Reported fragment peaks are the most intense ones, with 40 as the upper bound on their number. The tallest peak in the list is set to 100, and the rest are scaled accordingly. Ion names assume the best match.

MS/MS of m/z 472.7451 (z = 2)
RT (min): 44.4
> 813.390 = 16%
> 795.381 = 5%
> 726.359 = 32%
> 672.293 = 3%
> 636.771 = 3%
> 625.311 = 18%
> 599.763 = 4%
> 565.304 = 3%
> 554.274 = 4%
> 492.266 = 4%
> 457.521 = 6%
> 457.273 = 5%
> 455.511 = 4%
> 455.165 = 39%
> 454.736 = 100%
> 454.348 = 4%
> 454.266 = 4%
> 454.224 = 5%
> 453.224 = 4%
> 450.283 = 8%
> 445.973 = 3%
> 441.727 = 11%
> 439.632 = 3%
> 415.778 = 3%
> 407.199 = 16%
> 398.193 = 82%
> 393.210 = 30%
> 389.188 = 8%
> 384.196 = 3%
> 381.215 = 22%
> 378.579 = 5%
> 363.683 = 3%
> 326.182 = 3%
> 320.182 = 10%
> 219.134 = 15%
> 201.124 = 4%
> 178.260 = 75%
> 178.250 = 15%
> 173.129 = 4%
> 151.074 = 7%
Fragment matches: 398.193 -> b8-H2O++ | 726.359 -> b7+ | 625.311 -> b6+ | 813.390 -> b8+ | 407.199 -> b8++ | 219.134 -> y2+ | 320.182 -> y3+ | 795.381 -> b8-H2O+ | 453.224 -> b4+ | 492.266 -> y5+ | 201.124 -> y2-H2O+ | 554.274 -> b5+ | 363.683 -> b7++
Call: HAPFTATSL
Estimated probability: 0.99
Could also be: none in contention
Modified residues: none; Formula: C43H65N11O13; Error: -0.7 ppm; Bond coverage: 5 of 8

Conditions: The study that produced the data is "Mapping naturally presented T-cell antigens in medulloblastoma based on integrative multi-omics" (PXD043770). The biological material was derived from Homo sapiens. Recorded for this sample: material: brain tumor tissue; clinical group: medulloblastoma; extract: HLA class I immunoprecipitation (W6/32). Sample preparation did not include digestion with a protease. Run on Orbitrap Fusion Lumos, fragmented with CID.